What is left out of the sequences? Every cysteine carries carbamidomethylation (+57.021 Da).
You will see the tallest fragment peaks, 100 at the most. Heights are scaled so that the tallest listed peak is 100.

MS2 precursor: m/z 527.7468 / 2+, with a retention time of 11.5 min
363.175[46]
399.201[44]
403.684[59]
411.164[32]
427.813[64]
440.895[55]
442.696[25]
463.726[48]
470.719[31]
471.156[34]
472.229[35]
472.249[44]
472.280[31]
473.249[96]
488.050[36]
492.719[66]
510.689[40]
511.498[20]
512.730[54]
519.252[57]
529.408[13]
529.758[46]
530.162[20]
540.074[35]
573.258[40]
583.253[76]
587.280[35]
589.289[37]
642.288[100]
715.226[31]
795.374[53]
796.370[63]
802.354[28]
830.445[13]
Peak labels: y4 (472.25); y5 (587.28); y7 (795.37); b6 (583.25)
Shortlist:
  TASAHDPARE | moderate
Precursor neutral mass: 1053.479 Da

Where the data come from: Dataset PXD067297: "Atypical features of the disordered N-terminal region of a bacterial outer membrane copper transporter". Species: Caulobacter vibrioides NA1000. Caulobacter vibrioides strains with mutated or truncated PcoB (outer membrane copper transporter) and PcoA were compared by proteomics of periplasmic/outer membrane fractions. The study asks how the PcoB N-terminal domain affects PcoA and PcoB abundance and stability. Conditions of this sample: strain: NA1000; medium: PYE. The digestion used trypsin. Analysis was carried out on timsTOF Pro.